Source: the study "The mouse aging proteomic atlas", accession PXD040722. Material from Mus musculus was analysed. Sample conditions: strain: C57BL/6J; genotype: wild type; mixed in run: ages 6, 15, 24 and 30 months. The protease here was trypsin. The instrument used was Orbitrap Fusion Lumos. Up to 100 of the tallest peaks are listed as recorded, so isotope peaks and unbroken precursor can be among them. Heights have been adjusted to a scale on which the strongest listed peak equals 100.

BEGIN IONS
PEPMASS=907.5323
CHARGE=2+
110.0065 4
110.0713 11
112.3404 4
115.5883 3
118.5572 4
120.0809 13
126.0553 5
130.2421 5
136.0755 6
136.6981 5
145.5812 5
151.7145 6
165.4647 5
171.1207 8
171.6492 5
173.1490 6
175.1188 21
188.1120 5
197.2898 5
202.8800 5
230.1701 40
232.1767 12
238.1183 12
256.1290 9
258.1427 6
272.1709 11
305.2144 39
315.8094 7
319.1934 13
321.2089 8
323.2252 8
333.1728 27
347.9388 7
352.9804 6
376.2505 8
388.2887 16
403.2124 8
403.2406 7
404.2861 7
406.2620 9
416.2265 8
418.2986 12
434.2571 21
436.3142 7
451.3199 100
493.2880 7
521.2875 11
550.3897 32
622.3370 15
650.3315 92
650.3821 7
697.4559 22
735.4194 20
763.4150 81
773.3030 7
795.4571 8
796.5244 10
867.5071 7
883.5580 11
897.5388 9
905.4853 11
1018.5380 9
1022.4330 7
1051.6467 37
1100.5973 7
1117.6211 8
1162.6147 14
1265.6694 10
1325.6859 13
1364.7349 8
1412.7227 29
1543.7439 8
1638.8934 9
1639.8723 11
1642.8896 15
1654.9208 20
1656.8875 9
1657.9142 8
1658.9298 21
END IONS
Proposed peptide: (tmtpro)-ESEIPASVFVK(tmtpro)
Match confidence: 0.99
Mods: a TMTpro tag on the N-terminus and a TMTpro tag on K11; Molecular formula: C71[13C]14H138N14[15N]4O24; Theoretical neutral mass: 1813.0482 Da; Matched intensity: 48%; Bond coverage: 9 of 10; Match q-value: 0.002; Organism: Mus musculus; Neutral mass: 1813.050 Da; Termini: one end was not made by the enzyme; Order not fixed by the main ion series: P5-A6
What each peak is:
  120.08 imm F
  238.12 internal PAS-H2O
  256.13 internal PAS
  258.14 internal ASV
  305.21 whole tag
  406.26 a1
  434.26 b1
  451.32 y1
  521.29 b2
  550.39 y2
  622.34 a3
  650.33 b3
  697.46 y3
  735.42 a4
  763.42 b4
  796.52 y4
  883.56 y5
  1018.54 b7
  1051.65 y7